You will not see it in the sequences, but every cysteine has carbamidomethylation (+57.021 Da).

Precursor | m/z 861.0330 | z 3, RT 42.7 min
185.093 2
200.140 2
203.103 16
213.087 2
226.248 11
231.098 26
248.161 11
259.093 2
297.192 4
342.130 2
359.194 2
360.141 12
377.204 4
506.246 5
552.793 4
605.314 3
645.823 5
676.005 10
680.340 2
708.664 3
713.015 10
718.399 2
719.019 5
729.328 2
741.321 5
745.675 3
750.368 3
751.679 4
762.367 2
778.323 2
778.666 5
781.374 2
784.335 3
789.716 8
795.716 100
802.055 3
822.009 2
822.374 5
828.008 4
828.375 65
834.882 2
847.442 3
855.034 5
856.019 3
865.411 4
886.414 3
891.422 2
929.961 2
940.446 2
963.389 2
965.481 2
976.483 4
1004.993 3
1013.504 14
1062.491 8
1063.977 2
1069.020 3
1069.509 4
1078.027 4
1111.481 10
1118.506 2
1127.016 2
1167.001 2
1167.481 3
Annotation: 248.161: y_2 +TK; 377.204: y_3 +E; 506.246: y_4 +E; 605.314: y_5 +V; 718.399: y_6 +I; 847.442: y_7 +E; 976.483: y_8 +E; 552.793: y_9++ +K; 645.823: y_11++ +GE; 729.328: y_12++ +S[Phospho]; 963.389: y_16++; 1111.481: y_19++ +PAK; 741.321: y_19+++; 784.335: y_20+++ +E; 231.098: b_2 +TE; 360.141: b_3 +E; 886.414: b_8; 1167.481: b_20++; 359.194: y_3-H2O; 680.340: y_12-H3PO4++; 1062.491: y_19-H3PO4++; 1127.016: y_20-H3PO4++; 1167.001: y_20-H2O++; 213.087: b_2-H2O; 342.130: b_3-H2O; 203.103: a_2; 828.375: precursor-H3PO4+++; 855.034: precursor-H2O+++; 200.140: int. AK; 259.093: int. EE; 297.192: int. PAK
Likeliest peptide: TEEPAKTEGT[Phospho]S[Phospho]GEKEEIVEETK
Conf.: 0.80
Alternatives: TEEPAKT[Phospho]EGTS[Phospho]GEKEEIVEETK (confidence 0.20)
The site of the modification is ambiguous.

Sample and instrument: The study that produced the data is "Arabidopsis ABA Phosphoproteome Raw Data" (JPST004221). The sample derives from Arabidopsis thaliana. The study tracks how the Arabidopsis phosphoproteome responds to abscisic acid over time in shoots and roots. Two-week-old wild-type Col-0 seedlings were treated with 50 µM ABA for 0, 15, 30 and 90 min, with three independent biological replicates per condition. Conditions of this sample: strain: Col-0; genotype: wild type; material: shoot; treatment: abscisic acid (ABA); dose: 50 µM; time: 90 min; extract: phosphopeptide enrichment (HAMMOC). Proteolysis was carried out with trypsin. Instrument: Q Exactive (fragmentation by HCD).